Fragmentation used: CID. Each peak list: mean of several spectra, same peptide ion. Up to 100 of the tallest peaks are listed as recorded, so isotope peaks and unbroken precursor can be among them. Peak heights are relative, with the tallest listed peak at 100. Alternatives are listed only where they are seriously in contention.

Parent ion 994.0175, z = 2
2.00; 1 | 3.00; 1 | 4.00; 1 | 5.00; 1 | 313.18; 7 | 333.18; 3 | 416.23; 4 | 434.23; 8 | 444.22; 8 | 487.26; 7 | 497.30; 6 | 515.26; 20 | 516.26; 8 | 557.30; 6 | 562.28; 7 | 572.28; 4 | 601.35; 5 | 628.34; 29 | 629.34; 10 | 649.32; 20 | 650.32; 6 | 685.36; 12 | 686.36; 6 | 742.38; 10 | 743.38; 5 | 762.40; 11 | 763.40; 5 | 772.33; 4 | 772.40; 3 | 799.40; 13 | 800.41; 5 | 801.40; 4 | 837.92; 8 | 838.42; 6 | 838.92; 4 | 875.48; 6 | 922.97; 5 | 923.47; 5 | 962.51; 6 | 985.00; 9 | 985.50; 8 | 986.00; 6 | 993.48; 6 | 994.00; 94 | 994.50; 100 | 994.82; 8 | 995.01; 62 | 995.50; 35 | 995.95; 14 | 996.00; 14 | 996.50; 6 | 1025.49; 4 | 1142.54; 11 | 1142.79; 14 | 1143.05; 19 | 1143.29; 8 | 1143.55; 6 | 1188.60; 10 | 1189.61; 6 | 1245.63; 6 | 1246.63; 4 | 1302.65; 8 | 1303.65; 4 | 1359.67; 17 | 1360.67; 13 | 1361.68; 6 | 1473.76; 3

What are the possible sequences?
* AAGIMALGGGPESLLSQTASR - 0.99

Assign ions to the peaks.
994.50 p++ M+1
994.00 p++
995.01 p++ M+2
995.50 p++ M+3
628.34 b7
515.26 b6
649.32 y6
1359.67 y14
799.40 b10
1360.67 y14 M+1
685.36 b8
762.40 y7
742.38 b9
1188.60 y11
629.34 b7 M+1
985.00 p-H2O++
434.23 y4
444.22 b5
985.50 p-H2O++ M+1
516.26 b6 M+1
1302.65 y13
837.92 y17++
562.28 y5
487.26 a6
313.18 b4
962.51 y9
986.00 p-H2O++ M+2
650.32 y6 M+1
1361.68 y14 M+2
838.42 y17++ M+1
875.48 y8
1245.63 y12
1189.61 y11 M+1
686.36 b8 M+1
923.47 y19++ M+1
763.40 y7 M+1
800.41 b10 M+1
743.38 b9 M+1
922.97 y19++
801.40 b10 M+2
838.92 y17++ M+2
1246.63 y12 M+1
416.23 y4-H2O
1303.65 y13 M+1
1025.49 b12
772.40 y16++
333.18 y3

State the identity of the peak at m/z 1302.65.
m/z 1302.65 is identified as y13, representing the last 13 residues (GGPESLLSQTASR), charge 1+.

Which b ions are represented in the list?
b4, b5, b6, b7, b8, b9, b10 and b12.

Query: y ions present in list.
y3, y4, y5, y6, y7, y8, y9, y11, y12, y13, y14, y16, y17 and y19.